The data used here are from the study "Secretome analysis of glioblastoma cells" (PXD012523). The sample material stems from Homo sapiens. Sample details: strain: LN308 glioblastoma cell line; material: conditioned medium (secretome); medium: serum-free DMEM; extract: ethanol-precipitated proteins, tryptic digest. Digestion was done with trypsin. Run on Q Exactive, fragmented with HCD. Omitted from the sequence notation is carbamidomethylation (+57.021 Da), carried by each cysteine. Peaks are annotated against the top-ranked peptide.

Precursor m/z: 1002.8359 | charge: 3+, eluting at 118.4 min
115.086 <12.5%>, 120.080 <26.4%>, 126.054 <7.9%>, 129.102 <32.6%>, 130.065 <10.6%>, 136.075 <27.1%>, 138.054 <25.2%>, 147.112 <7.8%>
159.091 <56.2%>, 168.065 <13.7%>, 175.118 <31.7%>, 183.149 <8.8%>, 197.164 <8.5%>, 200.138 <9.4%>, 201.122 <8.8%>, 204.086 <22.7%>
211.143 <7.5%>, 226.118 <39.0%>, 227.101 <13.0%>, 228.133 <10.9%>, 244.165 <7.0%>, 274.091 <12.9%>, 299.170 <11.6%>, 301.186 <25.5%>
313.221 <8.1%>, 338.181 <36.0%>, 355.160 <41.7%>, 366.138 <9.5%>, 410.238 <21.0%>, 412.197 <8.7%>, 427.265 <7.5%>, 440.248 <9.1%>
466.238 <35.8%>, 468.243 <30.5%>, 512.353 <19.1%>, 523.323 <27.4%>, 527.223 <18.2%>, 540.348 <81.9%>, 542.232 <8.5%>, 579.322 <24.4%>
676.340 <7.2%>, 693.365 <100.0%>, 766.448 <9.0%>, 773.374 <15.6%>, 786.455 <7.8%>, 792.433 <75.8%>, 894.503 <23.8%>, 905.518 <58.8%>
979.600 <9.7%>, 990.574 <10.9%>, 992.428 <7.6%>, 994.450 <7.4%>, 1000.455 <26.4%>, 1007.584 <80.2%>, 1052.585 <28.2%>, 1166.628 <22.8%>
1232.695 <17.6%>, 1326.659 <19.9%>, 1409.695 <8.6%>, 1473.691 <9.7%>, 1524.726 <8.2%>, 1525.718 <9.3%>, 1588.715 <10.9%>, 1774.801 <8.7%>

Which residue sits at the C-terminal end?
Arginine (R)

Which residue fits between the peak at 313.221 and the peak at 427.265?
Observed difference: 114.044. Matching residue: asparagine (N). Residue mass: 114.043.

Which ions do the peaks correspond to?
{"immonium F": 120.08, "immonium Y": 136.08, "immonium W": 159.09, "y(1)": 175.12, "internal IP-CO": 183.15, "b(2)": 200.14, "internal IP": 211.14, "internal PQ": 226.12, "internal PE": 227.10, "internal LN": 228.13, "internal ALN": 299.17, "b(3)": 313.22, "y(2)": 338.18, "internal PEQ": 355.16, "b(4)-NH3": 410.24, "internal PQW": 412.20, "b(4)": 427.27, "y(3)": 466.24, "internal IPEQ": 468.24, "a(5)": 512.35, "b(5)-NH3": 523.32, "internal PQWD": 527.22, "b(5)": 540.35, "y(4)": 579.32, "y(5)-NH3": 676.34, "y(5)": 693.37, "b(7)": 766.45, "y(6)": 792.43, "b(8)": 894.50, "y(7)": 905.52, "y(15)^2+": 1000.46, "b(9)": 1007.58, "y(8)": 1052.59, "y(9)": 1166.63, "b(11)": 1232.70, "y(10)": 1326.66, "y(11)-CH4SO": 1409.70, "y(11)": 1473.69, "y(12)-CH4SO": 1524.73, "y(12)-CH4SO M+1": 1525.72, "y(12)": 1588.72, "y(13)": 1774.80}

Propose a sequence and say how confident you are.
KALNIPEQLPQWDM[+15.9949]CNFLVNLQYR (very high, 99%)

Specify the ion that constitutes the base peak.
m/z 693.365 is y(5): the last 5 residues (NLQYR), charge 1+.

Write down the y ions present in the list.
y1, y2, y3, y4, y5, y6, y7, y8, y9, y10, y11, y12, y13 and y15.